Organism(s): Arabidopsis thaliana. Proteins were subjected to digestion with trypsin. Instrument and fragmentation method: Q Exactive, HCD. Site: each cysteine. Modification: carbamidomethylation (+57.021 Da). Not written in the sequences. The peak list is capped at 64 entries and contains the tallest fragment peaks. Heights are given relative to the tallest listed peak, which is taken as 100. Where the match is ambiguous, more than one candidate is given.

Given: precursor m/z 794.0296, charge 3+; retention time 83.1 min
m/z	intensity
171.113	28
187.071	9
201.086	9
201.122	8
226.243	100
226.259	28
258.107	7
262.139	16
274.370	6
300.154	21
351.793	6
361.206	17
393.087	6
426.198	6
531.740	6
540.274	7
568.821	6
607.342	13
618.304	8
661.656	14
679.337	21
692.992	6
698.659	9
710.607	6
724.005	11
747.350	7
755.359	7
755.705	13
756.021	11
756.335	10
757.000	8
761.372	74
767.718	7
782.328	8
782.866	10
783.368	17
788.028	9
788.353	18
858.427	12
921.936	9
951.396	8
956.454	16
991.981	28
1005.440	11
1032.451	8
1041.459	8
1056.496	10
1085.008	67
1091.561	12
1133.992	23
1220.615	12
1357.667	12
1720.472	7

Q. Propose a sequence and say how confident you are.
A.
- IGEAS(ph)EENIHEGNAELFVVDK [very high]

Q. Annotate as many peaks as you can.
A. b2 = 171.113, internal-GE = 187.071, internal-EA = 201.086, internal-GEA = 258.107, y2 = 262.139, b3 = 300.154, y3 = 361.206, b10-H3PO4++ = 531.740, y5 = 607.342, y12++ = 679.337, y20+++ = 756.335, prec-H3PO4+++ = 761.372, prec-H2O+++ = 788.028, prec-NH3+++ = 788.353, y16++ = 921.936, y17-H3PO4++ = 956.454, y18-H3PO4++ = 991.981, y17++ = 1005.440, y18-NH3++ = 1032.451, y19-H3PO4++ = 1056.496, y20-H3PO4++ = 1085.008, y10 = 1091.561, y20++ = 1133.992, y11 = 1220.615, y12 = 1357.667